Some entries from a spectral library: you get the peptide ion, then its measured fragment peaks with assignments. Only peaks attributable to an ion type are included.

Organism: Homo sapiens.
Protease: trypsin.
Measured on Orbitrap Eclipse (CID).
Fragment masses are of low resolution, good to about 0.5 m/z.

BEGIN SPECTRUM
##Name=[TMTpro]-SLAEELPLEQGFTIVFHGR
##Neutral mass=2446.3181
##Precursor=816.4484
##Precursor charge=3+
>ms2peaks
	487.32 = 36 b2-18
	516.33 = 22 y4
	548.38 = 14 a3
	615.38 = 27 y5
	705.45 = 14 b4
	736.64 = 29 b11(2+)
	751.22 = 86 y13(2+)
	834.49 = 34 b5
	851.54 = 24 b13-18(2+)
	860.60 = 16 b13(2+)
	947.57 = 100 b6
	948.55 = 41 b6 M+1
	976.60 = 21 y8
	1033.64 = 24 y9
	1034.61 = 16 y9 M+1
	1044.63 = 16 b7
	1161.58 = 14 y10
END SPECTRUM
How sure: secure

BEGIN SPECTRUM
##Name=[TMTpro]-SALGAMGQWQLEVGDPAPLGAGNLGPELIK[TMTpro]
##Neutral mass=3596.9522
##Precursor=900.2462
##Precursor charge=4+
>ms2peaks
	451.32 = 20 y1
	480.92 = 4 y6(2+)
	564.43 = 18 y2
	565.41 = 6 y2 M+1
	576.40 = 5 b3
	687.10 = 6 y11(2+)
	704.48 = 7 b5
	724.65 = 49 b11(2+)
	789.10 = 57 b12(2+)
	792.25 = 20 y13(2+)
	835.48 = 10 b6
	836.48 = 4 b6 M+1
	838.74 = 60 b13(2+)
	867.20 = 37 y15-18(2+) or b14(2+)
	876.27 = 64 y15(2+)
	924.82 = 9 b15(2+) or y16-18(2+)
	933.81 = 39 y16(2+)
	960.60 = 11 y6
	962.31 = 100 y17(2+)
	973.19 = 4 b16(2+)
	1008.76 = 8 b17(2+)
	1011.87 = 21 y18(2+)
	1020.55 = 13 b8
	1021.53 = 8 b8 M+1
	1075.99 = 11 y19(2+)
	1113.82 = 3 b19(2+)
	1132.84 = 10 y20(2+)
	1206.62 = 9 b9
	1207.65 = 5 b9 M+1
	1320.01 = 10 b24(2+)
	1334.73 = 6 b10
	1348.42 = 5 b25(2+)
END SPECTRUM
How sure: secure